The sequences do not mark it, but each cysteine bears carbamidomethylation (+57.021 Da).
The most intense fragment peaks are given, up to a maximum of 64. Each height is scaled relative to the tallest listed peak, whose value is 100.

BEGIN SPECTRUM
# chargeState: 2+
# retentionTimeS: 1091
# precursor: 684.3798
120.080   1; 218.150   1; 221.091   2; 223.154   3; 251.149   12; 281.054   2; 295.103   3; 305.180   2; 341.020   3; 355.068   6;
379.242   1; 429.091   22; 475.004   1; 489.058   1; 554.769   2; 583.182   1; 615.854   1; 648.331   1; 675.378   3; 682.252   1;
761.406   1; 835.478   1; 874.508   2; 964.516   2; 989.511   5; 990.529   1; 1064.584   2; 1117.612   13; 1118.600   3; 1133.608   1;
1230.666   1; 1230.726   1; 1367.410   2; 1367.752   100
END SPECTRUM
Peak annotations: y2 +AK 218.15; y3 +S 305.18; y6 +DEV 648.33; y7 +I 761.41; y9 +DI 989.51; y10 +K 1117.61; y11^2 +L 615.85; b2 +HL 251.15; b3 +K 379.24; b7 835.48; b8 +E 964.52; a2 223.15; p-18^2 675.38; p 1367.75
Top candidate: HLKDIIDEVSAK
ID confidence: confident
Mods: none
Molecular formula: C60H102N16O20
Monoisotopic mass: 1366.7456 Da
Mass error: -0.4 ppm
Neutral mass: 1366.745 Da
Order not shown by the fragments: D4-I5, A11-K12

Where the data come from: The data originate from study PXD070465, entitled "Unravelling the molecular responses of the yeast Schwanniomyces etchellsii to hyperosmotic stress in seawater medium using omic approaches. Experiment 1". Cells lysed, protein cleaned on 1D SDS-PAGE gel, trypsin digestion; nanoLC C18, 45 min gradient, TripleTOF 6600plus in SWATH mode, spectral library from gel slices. Recorded for this sample: organism: Schwanniomyces etchellsii; strain: CECT 11406; material: yeast cells. Protease: trypsin. Note that the instrument was TripleTOF 6600+.